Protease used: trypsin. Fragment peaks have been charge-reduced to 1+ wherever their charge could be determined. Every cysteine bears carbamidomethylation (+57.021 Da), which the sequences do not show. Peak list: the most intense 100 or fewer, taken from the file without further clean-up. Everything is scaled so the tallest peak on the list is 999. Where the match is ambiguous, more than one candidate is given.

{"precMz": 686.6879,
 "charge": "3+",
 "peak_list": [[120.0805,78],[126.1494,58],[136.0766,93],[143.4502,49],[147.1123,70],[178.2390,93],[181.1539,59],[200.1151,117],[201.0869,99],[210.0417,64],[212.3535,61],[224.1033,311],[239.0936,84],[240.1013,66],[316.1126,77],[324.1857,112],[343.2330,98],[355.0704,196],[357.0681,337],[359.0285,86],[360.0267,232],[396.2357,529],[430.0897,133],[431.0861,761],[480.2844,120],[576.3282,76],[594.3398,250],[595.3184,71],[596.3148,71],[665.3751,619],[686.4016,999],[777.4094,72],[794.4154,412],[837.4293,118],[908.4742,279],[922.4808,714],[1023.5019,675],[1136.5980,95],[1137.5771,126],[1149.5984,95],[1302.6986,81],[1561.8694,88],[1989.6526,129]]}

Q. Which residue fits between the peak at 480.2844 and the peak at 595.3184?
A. The spacing comes out at 115.0340. That corresponds to aspartate (D), residue mass 115.0269.

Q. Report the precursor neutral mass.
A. The value is 2057.042 Da, the product of (m/z − 1.00728) and 3.

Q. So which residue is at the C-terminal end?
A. Lysine (K)

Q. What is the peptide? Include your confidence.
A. (carb)-RPVPTAEQLDAELDAYVK (prob. 90%)

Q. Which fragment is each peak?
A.
136.08: Imm-Y
147.11: y1
200.12: b1
201.09: internal AE
316.11: internal DAE
324.19: b6-H2O++
396.24: b3
480.28: y4
576.33: b5-H2O
594.34: b5
595.32: y5
665.38: b6
794.42: b7
837.43: y7
908.47: y8
922.48: b8
1023.50: y9
1136.60: y10

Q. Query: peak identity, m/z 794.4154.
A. The peak at m/z 794.4154 is assigned to b7, which represents the first 7 residues (RPVPTAE), charge 1+.

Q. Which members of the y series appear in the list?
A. y1, y4, y5, y7, y8, y9 and y10.